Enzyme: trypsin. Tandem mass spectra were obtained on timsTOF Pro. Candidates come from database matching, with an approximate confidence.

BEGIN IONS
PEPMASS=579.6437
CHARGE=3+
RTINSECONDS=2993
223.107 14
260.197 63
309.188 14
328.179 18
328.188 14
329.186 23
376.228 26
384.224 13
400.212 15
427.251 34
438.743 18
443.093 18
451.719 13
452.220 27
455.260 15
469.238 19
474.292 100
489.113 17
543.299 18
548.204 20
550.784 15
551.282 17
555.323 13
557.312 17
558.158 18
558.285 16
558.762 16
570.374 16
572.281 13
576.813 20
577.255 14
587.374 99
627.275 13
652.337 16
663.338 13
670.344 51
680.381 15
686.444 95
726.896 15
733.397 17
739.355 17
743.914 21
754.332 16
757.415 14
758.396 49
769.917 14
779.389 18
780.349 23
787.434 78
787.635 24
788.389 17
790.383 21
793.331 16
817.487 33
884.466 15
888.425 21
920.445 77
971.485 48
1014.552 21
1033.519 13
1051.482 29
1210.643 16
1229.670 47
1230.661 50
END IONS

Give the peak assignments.
ion	m/z
y2+ +IK	260.197
y4+ +VD	474.292
y5+ +I	587.374
y6+ +V	686.444
y7+ +M	817.487
y11+	1230.661
y14++ +GAK	743.914
y15++ +S	787.434
b9+	920.445
b10+ +M	1051.482
y9-H2O+	1014.552
b8-H2O+	788.389
b9-H2O++	451.719
b9-NH3++	452.220
a2+	223.107
int IVD	328.188

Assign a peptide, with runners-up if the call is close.
1. YSGAKPTTNMVIVDIK [0.99]

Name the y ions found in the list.
y2, y4, y5, y6, y7, y11, y14 and y15.

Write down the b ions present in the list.
b9 and b10.

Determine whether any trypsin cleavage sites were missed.
There are none.